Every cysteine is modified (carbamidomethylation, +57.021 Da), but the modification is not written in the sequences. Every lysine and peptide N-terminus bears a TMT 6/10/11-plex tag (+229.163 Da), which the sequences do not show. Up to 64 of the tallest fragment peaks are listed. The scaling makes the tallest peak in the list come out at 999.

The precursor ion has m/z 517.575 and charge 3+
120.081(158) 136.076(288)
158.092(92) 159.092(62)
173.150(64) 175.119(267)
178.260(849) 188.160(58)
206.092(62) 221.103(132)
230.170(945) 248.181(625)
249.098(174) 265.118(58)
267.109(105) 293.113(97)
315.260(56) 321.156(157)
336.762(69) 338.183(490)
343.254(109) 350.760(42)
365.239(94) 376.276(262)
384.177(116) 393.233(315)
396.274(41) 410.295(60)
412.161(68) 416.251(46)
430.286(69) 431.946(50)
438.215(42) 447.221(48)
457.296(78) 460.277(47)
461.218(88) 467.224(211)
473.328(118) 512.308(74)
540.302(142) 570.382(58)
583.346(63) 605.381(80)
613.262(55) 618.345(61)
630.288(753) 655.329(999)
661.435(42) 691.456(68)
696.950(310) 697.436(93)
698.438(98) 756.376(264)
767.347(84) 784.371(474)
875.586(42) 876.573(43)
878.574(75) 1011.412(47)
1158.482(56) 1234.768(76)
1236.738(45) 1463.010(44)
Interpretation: YFDEHYEYR - 99%
PTMs: only the fixed ones
Calculated monoisotopic mass: 1549.7040 Da
Explained intensity: 61%
Backbone bonds with an ion: 8 of 8
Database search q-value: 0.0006
Protein: Cyclin-dependent kinases regulatory subunit (LOC100771339, A0A061II57)
Protein's organism: Cricetulus griseus
Measured neutral mass: 1549.703 Da
Peak annotations:
mz,ion
120.081,imm F
136.076,imm Y
158.092,y1-17
175.119,y1
230.170,cleaved tag
249.098,internal-EH-18
265.118,internal-YE-28
267.109,internal-EH
293.113,internal-YE
321.156,y2-17
338.183,y2
365.239,a1
384.177,y5(2+)
393.233,b1
461.218,b5(2+)
467.224,y3
512.308,a2
540.302,b2
613.262,y4-17
630.288,y4
655.329,b3
756.376,a4
767.347,y5
784.371,b4
1011.412,y7
1158.482,y8

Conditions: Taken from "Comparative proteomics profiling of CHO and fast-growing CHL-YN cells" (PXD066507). Species: Cricetulus griseus. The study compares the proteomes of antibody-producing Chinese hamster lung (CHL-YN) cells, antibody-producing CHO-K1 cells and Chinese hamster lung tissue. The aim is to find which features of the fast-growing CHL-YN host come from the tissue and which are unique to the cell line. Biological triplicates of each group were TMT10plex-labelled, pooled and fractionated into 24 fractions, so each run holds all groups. Proteins were cut into peptides with trypsin. Run on Orbitrap Fusion Lumos, fragmented with HCD.